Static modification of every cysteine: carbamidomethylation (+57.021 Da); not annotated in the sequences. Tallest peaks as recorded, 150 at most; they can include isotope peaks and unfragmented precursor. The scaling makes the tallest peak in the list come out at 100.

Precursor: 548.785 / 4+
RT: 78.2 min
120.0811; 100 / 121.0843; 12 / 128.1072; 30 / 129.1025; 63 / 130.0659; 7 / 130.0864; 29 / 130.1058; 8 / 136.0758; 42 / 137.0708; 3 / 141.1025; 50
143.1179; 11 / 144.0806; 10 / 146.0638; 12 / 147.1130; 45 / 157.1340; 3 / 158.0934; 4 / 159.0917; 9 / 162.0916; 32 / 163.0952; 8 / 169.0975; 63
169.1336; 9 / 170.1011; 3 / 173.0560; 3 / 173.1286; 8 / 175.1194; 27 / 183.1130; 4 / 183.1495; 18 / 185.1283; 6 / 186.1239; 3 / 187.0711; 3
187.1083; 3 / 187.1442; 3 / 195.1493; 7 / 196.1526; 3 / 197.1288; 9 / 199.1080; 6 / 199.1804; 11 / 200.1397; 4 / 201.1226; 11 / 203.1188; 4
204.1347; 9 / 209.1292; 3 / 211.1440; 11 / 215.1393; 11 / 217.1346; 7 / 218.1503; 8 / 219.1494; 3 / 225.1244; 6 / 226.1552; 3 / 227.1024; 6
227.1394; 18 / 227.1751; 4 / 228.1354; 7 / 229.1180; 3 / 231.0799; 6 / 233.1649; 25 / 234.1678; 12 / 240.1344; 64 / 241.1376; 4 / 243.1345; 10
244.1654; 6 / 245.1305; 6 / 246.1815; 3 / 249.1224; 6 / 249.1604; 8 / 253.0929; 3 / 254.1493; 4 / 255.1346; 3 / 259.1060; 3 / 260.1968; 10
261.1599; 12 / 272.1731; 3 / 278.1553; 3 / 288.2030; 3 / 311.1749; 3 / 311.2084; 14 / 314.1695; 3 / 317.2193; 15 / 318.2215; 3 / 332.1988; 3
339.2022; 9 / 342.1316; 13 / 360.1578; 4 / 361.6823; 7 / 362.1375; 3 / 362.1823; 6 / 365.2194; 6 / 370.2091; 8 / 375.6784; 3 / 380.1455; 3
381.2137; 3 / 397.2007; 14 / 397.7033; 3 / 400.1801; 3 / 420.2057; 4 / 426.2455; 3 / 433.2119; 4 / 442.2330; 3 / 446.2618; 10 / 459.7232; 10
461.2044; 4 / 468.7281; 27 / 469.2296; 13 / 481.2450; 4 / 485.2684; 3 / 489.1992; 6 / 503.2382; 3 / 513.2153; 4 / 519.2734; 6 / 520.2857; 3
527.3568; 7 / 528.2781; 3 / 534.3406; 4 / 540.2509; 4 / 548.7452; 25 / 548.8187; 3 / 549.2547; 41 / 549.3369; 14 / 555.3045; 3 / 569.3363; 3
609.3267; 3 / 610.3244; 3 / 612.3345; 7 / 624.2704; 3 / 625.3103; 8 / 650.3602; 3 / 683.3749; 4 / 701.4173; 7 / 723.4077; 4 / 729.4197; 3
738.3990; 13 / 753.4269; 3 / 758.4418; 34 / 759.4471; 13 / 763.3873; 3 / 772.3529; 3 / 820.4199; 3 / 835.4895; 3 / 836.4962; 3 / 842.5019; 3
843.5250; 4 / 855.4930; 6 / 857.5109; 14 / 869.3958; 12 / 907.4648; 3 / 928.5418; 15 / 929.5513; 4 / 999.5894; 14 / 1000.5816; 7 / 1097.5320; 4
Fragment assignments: 147.1130 = y1 +K | 218.1503 = y2 +A | 381.2137 = y3 +Y | 528.2781 = y4 +F | 772.3529 = y6 +ED | 869.3958 = y7 +P | 397.2007 = b3 +KMH | 199.1080 = b3(2+) | 625.3103 = b5 +DI | 738.3990 = b6 +I | 426.2455 = b7(2+) +L | 1097.5320 = b9 +MD | 129.1025 = y1-H2O | 130.0864 = y1-NH3 | 200.1397 = y2-H2O | 201.1226 = y2-NH3 | 342.1316 = int(PED) | 360.1578 = int(LMD) | 489.1992 = int(PEDF) | 120.0811 = F immonium | 136.0758 = Y immonium | 121.0843 = F immonium M+1 | 130.1058 = y1-H2O M+1
Top hit: KMHDIILMDIIPEDFYAK
Probability correct: 0.90
Could also be: nothing close
Chemical formula: C101H158N22O28S2 | Intensity explained: 27% | Cleavages seen: 11 of 17 | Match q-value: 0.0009 | Measured neutral mass: 2191.111 Da | Residues the ladder does not order: K1-H3, D4-I5, M8-D9, E13-D14

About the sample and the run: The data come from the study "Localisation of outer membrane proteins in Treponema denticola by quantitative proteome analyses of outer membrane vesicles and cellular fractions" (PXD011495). Organism(s): Treponema denticola ATCC 35405. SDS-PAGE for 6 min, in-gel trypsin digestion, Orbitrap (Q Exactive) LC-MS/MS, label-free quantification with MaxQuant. Sample details: strain: ATCC 35405. The peptides come from proteins digested with trypsin. Spectra were recorded on Q Exactive using HCD fragmentation.